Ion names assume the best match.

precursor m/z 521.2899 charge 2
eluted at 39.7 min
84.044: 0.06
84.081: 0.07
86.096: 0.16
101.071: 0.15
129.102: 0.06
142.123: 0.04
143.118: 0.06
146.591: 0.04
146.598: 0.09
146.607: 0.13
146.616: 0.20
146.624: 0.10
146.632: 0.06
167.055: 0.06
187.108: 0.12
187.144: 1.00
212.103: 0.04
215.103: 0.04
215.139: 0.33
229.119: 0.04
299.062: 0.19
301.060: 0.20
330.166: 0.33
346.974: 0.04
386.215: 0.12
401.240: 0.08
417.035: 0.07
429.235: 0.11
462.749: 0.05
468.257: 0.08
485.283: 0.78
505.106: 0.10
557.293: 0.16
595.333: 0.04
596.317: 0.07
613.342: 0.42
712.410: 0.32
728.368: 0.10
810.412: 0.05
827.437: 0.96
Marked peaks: y4 (485.28), y5 +Q (613.34), y6 +V (712.41), y7 +D (827.44), b2 +TL (215.14), b3 +D (330.17), b4 +V (429.24), b5 +Q (557.29), b8++ +PNR (462.75), y4-NH3 (468.26), y5-NH3 (596.32), y7-NH3 (810.41), a2 (187.14), a4 (401.24), int. DV-CO (187.11), int. PN (212.10), int. DV (215.10), int. LD (229.12), Q-NH3 immonium (84.04), L/I immonium (86.10), Q immonium (101.07)
Best candidate: TLDVQPNRV
Probability correct: 0.99
PTMs: none
Calculated mass: 1040.5615 Da
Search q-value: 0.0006
Protein's organism: Homo sapiens
Measured neutral mass: 1040.565 Da
Stretches of unproven order: T1-L2, P6-R8

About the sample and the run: The sample analysed here came from Homo sapiens. Experimental condition: run type: fraction series; strain: SK-N-MC expressing HLA-A*02:01; material: cells; health: Ewing sarcoma; treatment: interferon gamma; dose: 100 IU/mL; time: 24 h; extract: HLA class I peptides (bb7.2 immunoprecipitation); fraction: 1. Take into account that no protease digestion was applied to these peptides. The measurements used Orbitrap Fusion as the mass spectrometer and HCD for fragmentation.